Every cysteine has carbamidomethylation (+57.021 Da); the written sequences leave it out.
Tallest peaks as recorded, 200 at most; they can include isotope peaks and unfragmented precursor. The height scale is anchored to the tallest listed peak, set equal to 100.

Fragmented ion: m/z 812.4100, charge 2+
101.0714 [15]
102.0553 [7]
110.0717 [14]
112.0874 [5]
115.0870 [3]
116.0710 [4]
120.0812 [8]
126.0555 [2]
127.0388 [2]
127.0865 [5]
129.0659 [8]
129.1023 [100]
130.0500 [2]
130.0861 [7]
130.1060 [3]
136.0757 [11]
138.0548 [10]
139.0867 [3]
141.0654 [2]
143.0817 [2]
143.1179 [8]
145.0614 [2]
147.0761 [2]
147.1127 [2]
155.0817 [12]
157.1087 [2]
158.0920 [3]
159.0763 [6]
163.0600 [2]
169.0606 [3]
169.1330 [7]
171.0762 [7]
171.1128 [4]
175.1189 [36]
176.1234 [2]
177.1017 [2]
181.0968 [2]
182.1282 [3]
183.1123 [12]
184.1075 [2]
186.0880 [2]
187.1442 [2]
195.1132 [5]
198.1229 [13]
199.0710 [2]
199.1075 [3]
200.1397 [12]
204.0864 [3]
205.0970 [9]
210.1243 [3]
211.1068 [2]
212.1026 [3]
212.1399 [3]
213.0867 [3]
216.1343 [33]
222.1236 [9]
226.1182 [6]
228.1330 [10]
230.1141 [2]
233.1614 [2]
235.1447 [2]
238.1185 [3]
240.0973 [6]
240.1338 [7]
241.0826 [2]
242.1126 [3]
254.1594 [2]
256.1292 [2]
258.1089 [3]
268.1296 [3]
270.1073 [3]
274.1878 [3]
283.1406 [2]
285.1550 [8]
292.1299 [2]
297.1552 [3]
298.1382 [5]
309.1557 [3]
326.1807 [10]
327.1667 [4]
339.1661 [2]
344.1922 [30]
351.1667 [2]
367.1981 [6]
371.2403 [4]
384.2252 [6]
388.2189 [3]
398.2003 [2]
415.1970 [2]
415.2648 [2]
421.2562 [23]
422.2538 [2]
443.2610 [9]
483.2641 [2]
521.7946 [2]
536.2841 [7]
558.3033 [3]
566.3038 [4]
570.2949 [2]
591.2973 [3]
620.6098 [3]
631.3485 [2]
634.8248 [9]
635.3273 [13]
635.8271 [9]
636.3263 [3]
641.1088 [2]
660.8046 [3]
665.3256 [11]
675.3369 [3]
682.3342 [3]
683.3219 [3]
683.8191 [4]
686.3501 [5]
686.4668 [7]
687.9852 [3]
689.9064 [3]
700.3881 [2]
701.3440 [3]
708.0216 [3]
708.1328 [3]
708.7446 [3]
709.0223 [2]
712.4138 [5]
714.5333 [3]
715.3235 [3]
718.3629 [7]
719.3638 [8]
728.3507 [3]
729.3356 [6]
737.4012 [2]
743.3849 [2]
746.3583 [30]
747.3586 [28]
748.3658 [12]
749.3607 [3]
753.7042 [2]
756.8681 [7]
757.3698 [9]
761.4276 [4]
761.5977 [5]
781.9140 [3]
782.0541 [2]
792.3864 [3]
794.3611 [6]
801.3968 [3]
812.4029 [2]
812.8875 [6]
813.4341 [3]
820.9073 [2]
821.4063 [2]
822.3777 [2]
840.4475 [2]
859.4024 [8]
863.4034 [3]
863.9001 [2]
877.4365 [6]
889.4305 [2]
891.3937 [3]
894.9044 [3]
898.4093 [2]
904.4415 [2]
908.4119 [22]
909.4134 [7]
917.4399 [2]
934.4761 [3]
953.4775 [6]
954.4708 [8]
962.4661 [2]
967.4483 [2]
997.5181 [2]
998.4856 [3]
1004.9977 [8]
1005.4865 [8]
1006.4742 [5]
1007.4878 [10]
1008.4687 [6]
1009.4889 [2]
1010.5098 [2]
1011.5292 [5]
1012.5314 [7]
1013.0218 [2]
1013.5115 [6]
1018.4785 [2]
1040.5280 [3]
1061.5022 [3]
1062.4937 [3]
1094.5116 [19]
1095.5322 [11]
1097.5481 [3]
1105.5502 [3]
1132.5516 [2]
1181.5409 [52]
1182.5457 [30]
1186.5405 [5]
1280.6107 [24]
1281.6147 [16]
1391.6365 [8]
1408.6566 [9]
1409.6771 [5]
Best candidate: SKQVSSVNEEDFVR
Match probability: 0.90
Modifications: none | Chemical formula: C68H110N20O26 | Precursor error: +9.5 ppm | Intensity explained: 33% | Protein match: Interleukin-6 receptor subunit beta (IL6ST, P40189) | Protein positions: 834-847 | Observed mass: 1622.805 Da
Fragment ions: 101.0714: imm. Q; 102.0553: imm. E; 112.0874: imm. R-NH3; 120.0812: imm. F; 157.1087: y1-H2O; 158.0920: y1-NH3; 175.1189: y1; 176.1234: y1 13C; 198.1229: b2-H2O; 199.1075: b2-NH3; 216.1343: b2; 274.1878: y2; 326.1807: b3-H2O; 327.1667: b3-NH3; 344.1922: b3; 415.2648: a4; 421.2562: y3; 443.2610: b4; 536.2841: y4; 665.3256: y5; 794.3611: y6; 812.4029: prec++; 908.4119: y7; 909.4134: y7 13C; 1007.4878: y8; 1094.5116: y9; 1181.5409: y10; 1182.5457: y10 13C; 1280.6107: y11; 1281.6147: y11 13C; 1391.6365: y12-NH3

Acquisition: The sample derives from Homo sapiens. Conditions of this sample: material: primary fibroblasts; treatment: untreated control; extract: cytoplasmic fraction; method: LC-MS/MS data-dependent, Q Exactive, label-free. Digestion enzyme: trypsin. The experiment used HCD for fragmentation.